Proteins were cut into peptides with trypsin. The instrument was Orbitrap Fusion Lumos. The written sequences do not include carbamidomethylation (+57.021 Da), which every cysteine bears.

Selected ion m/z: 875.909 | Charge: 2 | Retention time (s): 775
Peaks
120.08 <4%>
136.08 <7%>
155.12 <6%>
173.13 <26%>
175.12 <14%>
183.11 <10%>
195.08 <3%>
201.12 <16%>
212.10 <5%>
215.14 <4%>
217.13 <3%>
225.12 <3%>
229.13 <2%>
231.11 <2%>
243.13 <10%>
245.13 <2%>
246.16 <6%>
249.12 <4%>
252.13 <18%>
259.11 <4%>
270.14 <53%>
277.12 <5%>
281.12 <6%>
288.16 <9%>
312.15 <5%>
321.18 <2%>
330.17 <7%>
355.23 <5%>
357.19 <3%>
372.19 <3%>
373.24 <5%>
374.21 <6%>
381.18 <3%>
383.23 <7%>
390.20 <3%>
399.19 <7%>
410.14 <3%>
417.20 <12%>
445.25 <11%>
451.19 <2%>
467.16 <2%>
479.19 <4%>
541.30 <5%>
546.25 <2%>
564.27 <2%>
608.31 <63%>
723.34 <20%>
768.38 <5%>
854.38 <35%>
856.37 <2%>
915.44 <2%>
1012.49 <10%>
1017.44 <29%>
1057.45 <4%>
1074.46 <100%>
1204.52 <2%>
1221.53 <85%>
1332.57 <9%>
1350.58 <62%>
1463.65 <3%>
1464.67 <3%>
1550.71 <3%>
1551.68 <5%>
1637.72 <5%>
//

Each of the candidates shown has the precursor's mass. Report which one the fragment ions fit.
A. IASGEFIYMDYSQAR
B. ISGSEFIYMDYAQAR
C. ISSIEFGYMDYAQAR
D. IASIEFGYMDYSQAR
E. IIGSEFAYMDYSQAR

C, sequence ISSIEFGYMDYAQAR. Matches (b and y ions) = 5 for A, 11 for B, 15 for C, 5 for D and 5 for E.

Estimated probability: 0.99
Fragment ions:
* 1074.46 = y9+
* 1221.53 = y10+
* 608.31 = y5+
* 1350.58 = y11+
* 270.14 = b3-H2O+
* 854.38 = y7+
* 1017.44 = y8+
* 173.13 = a2+
* 723.34 = y6+
* 201.12 = b2+
* 175.12 = y1+
* 417.20 = internal SSIE
* 445.25 = y4+
* 243.13 = internal IE
* 183.11 = b2-H2O+
* 1332.57 = y11-H2O+
* 288.16 = b3+
* 136.08 = imm. Y
* 330.17 = internal SIE
* 383.23 = b4-H2O+
* 246.16 = y2+
* 374.21 = y3+
* 1637.72 = y14+
* 277.12 = internal EF
* 312.15 = internal SIE-H2O
* 120.08 = imm. F
* 215.14 = internal IE-CO
* 249.12 = internal EF-CO
* 259.11 = internal EF-H2O
* 390.20 = internal IEF
* 410.14 = internal YMD
* 1464.67 = y12+ isotope
* 225.12 = internal IE-H2O
* 372.19 = internal IEF-H2O
* 357.19 = y3-NH3+
* 1463.65 = y12+
* 229.13 = y2-NH3+